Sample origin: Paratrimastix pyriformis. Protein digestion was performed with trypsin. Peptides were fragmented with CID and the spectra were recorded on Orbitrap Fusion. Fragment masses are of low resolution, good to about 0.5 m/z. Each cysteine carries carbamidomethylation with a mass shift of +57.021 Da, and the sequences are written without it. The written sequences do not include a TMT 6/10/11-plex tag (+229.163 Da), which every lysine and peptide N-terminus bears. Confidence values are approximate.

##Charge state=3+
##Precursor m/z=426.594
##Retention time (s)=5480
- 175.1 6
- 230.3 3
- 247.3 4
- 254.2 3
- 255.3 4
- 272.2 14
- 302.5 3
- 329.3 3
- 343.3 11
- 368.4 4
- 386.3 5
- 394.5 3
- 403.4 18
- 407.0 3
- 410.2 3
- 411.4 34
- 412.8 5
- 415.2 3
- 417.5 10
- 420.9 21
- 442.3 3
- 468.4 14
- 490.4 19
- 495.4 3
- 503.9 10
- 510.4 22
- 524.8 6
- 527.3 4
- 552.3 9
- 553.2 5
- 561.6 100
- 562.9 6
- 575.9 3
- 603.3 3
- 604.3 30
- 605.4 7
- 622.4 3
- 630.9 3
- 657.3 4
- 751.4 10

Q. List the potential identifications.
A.
1. LFNFVRPR, probability 99%

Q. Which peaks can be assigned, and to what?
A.
| m/z | ion |
|---|---|
| 175.1 | y1 |
| 272.2 | y2 |
| 527.3 | y4 |
| 468.4 | y7^2 |
| 343.3 | b1 |
| 490.4 | b2 |
| 604.3 | b3 |
| 751.4 | b4 |
| 503.9 | b6^2 |
| 552.3 | b7^2 |
| 254.2 | y2-H2O |
| 410.2 | y3-H2O |
| 510.4 | y4-NH3 |
| 420.9 | precursor-H2O^3 |
| 605.4 | b3 M+1 |

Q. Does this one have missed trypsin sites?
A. None present.

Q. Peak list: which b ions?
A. b1, b2, b3, b4, b6 and b7.

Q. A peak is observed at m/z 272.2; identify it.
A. Ion y2 is the peak at m/z 272.2: the last 2 residues (PR), charge 1+.

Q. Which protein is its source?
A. 5'-3' exoribonuclease (PAPYR_5713, A0ABQ8UGZ1), residues 87 to 94.